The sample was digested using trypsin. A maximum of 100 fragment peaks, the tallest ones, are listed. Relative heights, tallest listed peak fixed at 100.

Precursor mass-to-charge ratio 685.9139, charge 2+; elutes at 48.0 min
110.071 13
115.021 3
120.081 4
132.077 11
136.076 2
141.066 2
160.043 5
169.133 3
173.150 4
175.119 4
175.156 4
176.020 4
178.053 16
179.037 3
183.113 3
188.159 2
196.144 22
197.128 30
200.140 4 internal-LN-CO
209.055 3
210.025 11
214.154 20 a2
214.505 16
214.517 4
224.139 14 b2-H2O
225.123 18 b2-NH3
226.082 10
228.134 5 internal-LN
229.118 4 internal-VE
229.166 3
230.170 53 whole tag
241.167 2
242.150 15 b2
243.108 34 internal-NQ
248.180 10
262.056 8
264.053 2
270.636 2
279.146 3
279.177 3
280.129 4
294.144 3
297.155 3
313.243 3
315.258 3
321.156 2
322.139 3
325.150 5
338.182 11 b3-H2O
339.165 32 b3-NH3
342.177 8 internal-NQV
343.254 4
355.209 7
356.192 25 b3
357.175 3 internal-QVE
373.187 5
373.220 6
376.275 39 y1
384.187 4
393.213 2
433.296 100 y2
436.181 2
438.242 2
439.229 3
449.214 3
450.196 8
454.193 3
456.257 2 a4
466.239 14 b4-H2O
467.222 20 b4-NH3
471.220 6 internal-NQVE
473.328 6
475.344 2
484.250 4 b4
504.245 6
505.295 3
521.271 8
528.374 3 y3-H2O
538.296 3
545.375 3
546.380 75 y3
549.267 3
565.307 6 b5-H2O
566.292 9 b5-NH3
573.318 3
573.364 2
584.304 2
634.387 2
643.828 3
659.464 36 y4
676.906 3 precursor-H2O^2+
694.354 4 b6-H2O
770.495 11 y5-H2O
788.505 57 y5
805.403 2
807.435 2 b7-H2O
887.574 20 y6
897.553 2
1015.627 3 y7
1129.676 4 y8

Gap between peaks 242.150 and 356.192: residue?
Gap of 114.042 observed, consistent with residue mass 114.043 for asparagine (N).

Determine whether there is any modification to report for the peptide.
Yes, the peptide carries a TMT 6/10/11-plex tag on K10.

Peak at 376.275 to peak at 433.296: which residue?
Here the gap is 57.021, a match for glycine (G) with its residue mass of 57.021.

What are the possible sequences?
QLNQVEILGK(+229.16), almost certain

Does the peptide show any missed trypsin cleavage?
No, none.

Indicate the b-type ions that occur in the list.
b2, b3 and b4.

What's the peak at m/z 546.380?
m/z 546.380 is assigned as y3, that is, the last 3 residues (LGK), charge 1+.

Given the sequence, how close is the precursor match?
Error in ppm: 0.0 (calculated m/z 685.9139).